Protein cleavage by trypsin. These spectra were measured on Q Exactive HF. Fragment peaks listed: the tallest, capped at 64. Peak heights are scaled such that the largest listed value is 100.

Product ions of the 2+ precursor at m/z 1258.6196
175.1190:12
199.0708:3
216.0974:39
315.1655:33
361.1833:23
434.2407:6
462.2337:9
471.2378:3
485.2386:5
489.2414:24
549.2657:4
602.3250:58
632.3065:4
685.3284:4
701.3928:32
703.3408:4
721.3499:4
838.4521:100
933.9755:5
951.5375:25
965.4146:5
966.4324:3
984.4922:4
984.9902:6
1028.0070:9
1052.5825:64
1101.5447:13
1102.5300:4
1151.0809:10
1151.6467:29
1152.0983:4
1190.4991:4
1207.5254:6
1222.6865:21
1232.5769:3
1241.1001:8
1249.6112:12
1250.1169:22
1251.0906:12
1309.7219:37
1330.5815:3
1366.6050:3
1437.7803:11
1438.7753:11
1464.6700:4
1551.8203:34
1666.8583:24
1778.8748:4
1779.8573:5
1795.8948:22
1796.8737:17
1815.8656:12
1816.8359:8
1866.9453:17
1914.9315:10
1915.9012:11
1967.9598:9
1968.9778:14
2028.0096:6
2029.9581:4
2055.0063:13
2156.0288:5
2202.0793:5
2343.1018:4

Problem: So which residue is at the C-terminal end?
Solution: R = arginine.

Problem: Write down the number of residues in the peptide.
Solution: The peptide has 23 residues.

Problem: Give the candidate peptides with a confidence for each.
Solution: SQVFSTAEDNQSAVTIHVLQGER (confidence 0.99)

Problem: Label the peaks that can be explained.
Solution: 175.1190 [y1], 199.0708 [b2-17], 216.0974 [b2], 315.1655 [b3], 361.1833 [y3], 434.2407 [a4], 462.2337 [b4], 489.2414 [y4], 549.2657 [b5], 602.3250 [y5], 632.3065 [b6-18], 701.3928 [y6], 703.3408 [b7-18], 721.3499 [b7], 838.4521 [y7], 933.9755 [y17^2], 951.5375 [y8], 965.4146 [b9], 984.4922 [y18^2], 984.9902 [y18^2 M+1], 1028.0070 [y19^2], 1052.5825 [y9], 1101.5447 [y20^2], 1151.0809 [y21^2], 1151.6467 [y10], 1190.4991 [b11-17], 1207.5254 [b11], 1222.6865 [y11], 1249.6112 [prec-18^2], 1250.1169 [prec-17^2], 1309.7219 [y12], 1437.7803 [y13], 1438.7753 [y13 M+1], 1464.6700 [b14], 1551.8203 [y14], 1666.8583 [y15], 1778.8748 [y16-17], 1795.8948 [y16], 1815.8656 [b17], 1866.9453 [y17], 1914.9315 [b18], 1967.9598 [y18], 1968.9778 [y18 M+1], 2028.0096 [b19], 2055.0063 [y19], 2202.0793 [y20]

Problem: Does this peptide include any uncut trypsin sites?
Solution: It has none.

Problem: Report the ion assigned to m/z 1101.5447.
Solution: m/z 1101.5447 corresponds to y20^2, i.e. the last 20 residues (FSTAEDNQSAVTIHVLQGER), charge 2+.